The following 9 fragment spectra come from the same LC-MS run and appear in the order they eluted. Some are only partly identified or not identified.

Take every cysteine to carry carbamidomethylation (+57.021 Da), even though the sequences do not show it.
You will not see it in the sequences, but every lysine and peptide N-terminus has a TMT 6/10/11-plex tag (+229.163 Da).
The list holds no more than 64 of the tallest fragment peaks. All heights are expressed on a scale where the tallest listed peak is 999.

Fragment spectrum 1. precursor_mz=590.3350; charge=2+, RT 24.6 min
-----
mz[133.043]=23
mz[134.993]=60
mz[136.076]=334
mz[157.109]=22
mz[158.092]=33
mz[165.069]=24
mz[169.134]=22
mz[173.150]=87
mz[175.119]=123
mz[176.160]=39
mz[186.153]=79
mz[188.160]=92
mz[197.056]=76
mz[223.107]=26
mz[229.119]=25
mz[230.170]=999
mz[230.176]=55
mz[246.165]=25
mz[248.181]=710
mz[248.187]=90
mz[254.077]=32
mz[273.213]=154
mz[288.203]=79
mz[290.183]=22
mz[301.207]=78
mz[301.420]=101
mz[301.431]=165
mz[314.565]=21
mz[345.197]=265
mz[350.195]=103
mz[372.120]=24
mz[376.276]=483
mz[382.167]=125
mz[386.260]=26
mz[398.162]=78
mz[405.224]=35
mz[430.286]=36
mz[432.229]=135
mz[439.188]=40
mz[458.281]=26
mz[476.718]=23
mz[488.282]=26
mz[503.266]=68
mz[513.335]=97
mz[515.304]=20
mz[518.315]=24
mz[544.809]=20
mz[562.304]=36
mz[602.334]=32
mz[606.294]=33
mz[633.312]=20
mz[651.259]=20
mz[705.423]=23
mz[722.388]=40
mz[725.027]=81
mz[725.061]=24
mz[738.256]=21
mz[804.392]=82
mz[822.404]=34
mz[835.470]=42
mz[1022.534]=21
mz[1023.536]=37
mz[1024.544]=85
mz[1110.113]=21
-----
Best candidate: DLGSSDK (confidence 0.60); something unlisted (confidence 0.40)
Peak identities: 230.170 tag ion | 345.197 b1 | 376.276 y1 | 430.286 a2 | 458.281 b2 | 515.304 b3 | 602.334 b4 | 722.388 y5 | 804.392 b6 | 835.470 y6

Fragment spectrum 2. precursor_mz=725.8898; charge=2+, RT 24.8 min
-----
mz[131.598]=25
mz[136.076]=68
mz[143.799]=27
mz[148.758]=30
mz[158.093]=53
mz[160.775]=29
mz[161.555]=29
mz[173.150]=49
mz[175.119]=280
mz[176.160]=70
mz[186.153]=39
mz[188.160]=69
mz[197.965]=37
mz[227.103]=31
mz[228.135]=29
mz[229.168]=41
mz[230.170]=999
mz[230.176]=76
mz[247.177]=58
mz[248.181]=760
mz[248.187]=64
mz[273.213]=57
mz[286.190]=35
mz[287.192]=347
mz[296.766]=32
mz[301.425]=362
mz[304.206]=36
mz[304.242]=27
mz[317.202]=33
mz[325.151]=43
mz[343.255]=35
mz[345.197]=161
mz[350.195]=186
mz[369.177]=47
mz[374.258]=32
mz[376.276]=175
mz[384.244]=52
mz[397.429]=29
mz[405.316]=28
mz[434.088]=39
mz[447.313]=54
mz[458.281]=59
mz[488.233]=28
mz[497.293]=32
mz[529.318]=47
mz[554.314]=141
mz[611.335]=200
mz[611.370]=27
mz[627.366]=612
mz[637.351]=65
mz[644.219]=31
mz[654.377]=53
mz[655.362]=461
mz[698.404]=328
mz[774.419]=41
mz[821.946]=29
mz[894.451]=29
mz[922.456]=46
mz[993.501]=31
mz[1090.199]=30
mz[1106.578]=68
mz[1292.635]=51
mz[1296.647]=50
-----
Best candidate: DLASTGTSSVQR (confidence 0.70); something unlisted (confidence 0.30)
Peak identities: 158.093 y1-NH3 | 175.119 y1 | 230.170 tag ion | 317.202 a1 | 345.197 b1 | 458.281 b2 | 529.318 b3 | 774.419 b6 | 922.456 y9 | 993.501 y10 | 1106.578 y11

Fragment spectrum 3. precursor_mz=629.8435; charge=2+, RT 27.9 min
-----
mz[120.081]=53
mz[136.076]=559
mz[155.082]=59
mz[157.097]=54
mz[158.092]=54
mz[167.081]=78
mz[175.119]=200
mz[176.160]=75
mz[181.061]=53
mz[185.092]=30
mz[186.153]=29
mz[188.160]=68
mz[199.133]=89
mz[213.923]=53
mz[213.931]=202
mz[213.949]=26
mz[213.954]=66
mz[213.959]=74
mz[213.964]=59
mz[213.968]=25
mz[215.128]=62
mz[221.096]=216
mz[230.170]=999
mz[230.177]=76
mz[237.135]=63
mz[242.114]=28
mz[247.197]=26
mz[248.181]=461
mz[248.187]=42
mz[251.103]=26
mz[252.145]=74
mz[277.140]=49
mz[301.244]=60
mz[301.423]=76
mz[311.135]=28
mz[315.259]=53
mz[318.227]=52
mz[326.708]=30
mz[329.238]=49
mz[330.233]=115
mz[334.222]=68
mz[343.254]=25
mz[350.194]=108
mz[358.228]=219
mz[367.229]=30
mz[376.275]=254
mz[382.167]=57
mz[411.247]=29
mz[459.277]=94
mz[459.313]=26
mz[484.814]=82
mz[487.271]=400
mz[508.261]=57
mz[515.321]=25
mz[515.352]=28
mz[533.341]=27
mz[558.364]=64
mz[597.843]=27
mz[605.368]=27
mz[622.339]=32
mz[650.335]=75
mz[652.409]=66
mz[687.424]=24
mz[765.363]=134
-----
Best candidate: unassigned

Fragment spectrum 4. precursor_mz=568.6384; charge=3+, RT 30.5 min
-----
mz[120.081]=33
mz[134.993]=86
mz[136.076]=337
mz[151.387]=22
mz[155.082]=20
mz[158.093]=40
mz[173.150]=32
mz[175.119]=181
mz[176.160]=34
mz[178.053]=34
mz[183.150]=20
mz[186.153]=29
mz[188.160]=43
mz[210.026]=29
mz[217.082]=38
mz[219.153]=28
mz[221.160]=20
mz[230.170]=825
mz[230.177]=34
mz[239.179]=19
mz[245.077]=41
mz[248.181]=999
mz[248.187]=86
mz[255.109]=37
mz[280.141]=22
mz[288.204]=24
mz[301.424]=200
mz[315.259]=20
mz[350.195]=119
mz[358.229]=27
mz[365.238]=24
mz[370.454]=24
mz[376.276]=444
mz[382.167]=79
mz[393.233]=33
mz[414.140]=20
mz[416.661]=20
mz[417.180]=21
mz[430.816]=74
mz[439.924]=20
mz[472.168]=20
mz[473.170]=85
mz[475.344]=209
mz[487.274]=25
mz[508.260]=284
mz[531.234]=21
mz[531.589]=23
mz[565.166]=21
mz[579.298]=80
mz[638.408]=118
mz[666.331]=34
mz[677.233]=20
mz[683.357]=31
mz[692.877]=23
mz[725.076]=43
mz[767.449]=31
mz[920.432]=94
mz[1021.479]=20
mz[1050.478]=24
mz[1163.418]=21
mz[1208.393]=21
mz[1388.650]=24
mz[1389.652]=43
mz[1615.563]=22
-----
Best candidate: YDASRDEYVK (confidence 0.98)
Matched intensity: 45%
Peak identities: 136.076 immonium Y | 230.170 tag ion | 365.238 a1 | 376.276 y1 | 393.233 b1 | 475.344 y2 | 508.260 b2 | 579.298 b3 | 638.408 y3 | 666.331 b4 | 767.449 y4 | 920.432 b6-NH3

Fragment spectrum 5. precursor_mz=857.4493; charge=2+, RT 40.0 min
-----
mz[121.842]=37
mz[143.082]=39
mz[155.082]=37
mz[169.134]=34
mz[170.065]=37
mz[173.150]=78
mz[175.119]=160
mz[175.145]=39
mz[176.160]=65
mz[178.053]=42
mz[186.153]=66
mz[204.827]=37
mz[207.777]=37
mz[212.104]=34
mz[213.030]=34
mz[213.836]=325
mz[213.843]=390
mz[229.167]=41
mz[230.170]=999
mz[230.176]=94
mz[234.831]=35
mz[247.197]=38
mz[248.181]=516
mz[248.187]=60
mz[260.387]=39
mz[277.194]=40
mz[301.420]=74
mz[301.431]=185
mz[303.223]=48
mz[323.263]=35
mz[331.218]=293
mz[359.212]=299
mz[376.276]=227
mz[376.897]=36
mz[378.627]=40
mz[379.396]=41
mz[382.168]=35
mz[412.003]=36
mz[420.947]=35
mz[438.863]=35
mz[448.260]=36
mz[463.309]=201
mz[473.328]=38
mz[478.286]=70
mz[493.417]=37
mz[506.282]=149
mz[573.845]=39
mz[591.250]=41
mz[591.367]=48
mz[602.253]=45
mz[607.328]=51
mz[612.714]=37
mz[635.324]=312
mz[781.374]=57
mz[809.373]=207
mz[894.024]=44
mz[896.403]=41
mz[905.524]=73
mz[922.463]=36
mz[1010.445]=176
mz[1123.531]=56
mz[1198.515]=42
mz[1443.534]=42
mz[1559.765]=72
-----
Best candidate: no confident match

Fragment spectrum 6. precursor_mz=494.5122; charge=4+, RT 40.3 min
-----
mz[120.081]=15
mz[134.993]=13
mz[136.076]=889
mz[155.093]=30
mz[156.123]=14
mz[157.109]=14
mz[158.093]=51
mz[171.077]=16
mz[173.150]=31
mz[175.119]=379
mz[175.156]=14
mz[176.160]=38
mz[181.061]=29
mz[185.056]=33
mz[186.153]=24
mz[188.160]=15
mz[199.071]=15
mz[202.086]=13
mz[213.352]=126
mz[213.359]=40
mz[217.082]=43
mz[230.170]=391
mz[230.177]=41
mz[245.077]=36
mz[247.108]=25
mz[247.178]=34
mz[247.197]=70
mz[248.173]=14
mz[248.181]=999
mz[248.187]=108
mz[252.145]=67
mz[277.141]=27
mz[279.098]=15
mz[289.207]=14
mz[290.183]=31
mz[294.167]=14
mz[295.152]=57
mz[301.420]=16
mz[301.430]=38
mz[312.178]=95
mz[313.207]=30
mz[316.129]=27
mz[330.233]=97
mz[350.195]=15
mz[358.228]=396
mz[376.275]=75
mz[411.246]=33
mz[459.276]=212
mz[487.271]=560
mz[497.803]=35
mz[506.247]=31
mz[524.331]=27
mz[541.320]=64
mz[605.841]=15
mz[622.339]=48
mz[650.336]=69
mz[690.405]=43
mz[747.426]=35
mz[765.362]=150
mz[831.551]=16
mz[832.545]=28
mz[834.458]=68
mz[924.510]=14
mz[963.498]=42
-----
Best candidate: no confident match

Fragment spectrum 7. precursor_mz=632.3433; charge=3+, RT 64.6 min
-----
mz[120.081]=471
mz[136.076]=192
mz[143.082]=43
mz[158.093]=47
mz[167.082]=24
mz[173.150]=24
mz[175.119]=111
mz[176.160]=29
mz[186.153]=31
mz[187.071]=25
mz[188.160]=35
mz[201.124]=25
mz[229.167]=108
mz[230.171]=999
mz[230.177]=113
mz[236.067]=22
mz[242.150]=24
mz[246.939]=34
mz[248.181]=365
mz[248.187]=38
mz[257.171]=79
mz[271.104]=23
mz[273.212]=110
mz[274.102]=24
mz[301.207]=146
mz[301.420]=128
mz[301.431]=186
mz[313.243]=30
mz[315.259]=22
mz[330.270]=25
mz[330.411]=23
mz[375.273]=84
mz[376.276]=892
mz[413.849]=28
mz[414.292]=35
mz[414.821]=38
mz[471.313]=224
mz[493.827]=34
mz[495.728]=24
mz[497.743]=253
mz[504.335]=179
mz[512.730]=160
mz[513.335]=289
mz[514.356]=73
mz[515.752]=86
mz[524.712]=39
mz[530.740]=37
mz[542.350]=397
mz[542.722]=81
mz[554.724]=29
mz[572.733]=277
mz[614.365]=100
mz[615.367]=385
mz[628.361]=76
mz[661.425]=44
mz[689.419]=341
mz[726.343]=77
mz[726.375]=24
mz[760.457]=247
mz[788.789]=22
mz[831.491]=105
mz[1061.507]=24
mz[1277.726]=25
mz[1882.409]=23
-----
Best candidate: not identified

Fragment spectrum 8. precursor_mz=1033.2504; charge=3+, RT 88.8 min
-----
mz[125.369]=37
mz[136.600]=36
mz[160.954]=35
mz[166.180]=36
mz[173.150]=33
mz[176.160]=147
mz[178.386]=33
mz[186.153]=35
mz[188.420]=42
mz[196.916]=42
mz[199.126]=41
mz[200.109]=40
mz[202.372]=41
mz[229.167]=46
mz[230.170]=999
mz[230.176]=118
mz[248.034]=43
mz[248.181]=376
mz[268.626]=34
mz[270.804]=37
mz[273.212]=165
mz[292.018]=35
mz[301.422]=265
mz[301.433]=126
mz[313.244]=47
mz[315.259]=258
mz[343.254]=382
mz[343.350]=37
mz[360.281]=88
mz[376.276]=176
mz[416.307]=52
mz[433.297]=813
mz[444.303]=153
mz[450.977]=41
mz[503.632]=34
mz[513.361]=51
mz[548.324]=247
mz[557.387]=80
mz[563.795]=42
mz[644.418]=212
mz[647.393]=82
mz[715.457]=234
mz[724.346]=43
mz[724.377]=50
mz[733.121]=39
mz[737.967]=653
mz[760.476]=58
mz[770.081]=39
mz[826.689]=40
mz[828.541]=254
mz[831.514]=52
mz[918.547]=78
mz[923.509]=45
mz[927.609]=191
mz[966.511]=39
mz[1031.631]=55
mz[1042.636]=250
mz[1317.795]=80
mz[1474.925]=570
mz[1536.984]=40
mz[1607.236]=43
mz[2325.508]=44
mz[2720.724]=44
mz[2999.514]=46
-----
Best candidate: no confident match

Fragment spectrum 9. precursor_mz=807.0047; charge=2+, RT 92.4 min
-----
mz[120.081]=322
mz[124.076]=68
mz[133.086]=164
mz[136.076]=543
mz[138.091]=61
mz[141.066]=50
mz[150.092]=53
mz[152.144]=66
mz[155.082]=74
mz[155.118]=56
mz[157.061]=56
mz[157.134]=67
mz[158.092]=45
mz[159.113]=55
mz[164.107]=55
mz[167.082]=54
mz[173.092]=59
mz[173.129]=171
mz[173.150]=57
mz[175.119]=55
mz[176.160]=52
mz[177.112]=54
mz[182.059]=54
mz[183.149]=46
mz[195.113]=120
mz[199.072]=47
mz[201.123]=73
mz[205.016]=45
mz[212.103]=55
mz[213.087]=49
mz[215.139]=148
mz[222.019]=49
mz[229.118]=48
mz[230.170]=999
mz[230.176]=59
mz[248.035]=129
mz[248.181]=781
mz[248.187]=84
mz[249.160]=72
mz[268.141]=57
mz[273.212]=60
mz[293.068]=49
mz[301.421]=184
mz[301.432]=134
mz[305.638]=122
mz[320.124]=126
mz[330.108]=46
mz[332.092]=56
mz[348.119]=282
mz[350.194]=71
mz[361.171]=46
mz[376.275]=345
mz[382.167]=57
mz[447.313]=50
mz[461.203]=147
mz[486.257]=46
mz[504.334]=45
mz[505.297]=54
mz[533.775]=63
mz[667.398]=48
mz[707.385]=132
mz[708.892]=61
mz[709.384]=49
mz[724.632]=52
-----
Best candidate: unidentified

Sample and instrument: Sample species: Mus musculus. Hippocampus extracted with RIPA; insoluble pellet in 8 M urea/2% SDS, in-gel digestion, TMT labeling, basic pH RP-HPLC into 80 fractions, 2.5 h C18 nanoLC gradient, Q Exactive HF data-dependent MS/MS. The sample: run type: fraction series; material: hippocampus; time: 12 months of age; extract: RIPA-insoluble fraction (8 M urea, 2% SDS); tmt mix: wild type and N40K transgenic; fraction: 33. The digest was prepared with trypsin. Which instrument and fragmentation? Q Exactive HF and HCD.